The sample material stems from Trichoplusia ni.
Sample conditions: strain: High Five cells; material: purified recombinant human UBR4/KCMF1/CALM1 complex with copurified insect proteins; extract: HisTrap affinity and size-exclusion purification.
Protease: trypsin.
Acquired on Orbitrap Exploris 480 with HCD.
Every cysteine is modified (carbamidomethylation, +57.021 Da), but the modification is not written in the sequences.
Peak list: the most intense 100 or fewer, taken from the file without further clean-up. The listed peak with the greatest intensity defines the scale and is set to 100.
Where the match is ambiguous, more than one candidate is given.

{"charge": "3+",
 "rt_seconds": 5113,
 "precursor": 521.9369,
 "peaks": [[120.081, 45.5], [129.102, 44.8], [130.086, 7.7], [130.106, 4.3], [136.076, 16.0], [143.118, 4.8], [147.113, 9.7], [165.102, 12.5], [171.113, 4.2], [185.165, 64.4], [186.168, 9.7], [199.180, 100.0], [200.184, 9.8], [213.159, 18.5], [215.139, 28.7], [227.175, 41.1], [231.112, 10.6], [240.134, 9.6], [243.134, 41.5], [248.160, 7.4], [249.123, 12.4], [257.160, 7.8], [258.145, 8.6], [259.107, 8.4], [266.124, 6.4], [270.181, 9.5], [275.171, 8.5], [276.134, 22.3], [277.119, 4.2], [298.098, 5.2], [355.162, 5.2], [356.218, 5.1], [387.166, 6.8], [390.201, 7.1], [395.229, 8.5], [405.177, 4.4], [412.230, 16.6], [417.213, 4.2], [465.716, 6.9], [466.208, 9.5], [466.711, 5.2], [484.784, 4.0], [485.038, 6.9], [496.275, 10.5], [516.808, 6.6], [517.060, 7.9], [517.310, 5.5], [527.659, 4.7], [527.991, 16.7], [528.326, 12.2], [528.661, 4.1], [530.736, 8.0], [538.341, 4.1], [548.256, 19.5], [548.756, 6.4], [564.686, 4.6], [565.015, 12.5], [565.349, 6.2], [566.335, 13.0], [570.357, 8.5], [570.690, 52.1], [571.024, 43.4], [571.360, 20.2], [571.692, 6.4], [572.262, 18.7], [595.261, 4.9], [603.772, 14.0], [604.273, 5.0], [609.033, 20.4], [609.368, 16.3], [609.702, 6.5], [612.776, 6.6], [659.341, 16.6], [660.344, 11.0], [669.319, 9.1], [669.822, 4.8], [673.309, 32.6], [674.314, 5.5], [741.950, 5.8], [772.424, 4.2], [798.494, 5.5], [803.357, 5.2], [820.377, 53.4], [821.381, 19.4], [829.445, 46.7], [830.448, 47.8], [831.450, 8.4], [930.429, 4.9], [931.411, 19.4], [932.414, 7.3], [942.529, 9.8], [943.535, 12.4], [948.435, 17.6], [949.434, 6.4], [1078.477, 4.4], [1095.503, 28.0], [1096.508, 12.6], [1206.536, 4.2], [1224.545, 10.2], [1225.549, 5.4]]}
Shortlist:
1. LLLEFQFTCHQK - 99%
Monoisotopic mass: 1562.7915 Da
Mass error: -1.7 ppm
Bond coverage: 10 of 11
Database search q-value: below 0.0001
Protein match: Remodeling and spacing factor 1-like (LOC113497447, A0A7E5VXF6)
Residues: 112-123
Measured neutral mass: 1562.789 Da
Residues the ladder does not order: none
Explained peaks: 120.081: imm F | 129.102: y1-H2O | 130.086: y1-NH3 | 130.106: y1-H2O isotope | 147.113: y1 | 199.180: a2 | 200.184: a2 isotope | 227.175: b2 | 257.160: y2-H2O | 258.145: y2-NH3 | 275.171: y2 | 356.218: int(LLE) | 387.166: int(EFQ-H2O) | 390.201: int(LEF) | 405.177: int(EFQ) | 412.230: y3 | 465.716: y7-H2O^2 | 466.208: y7-NH3^2 | 466.711: y7-NH3^2 isotope | 548.256: y8^2 | 548.756: y8^2 isotope | 572.262: y4 | 603.772: y9-H2O^2 | 604.273: y9-H2O^2 isotope | 612.776: y9^2 | 669.319: y10^2 | 669.822: y10^2 isotope | 673.309: y5 | 674.314: y5 isotope | 803.357: y6-NH3 | 820.377: y6 | 821.381: y6 isotope | 930.429: y7-H2O | 931.411: y7-NH3 | 932.414: y7-NH3 isotope | 948.435: y7 | 949.434: y7 isotope | 1078.477: y8-NH3 | 1095.503: y8 | 1096.508: y8 isotope | 1206.536: y9-H2O | 1224.545: y9 | 1225.549: y9 isotope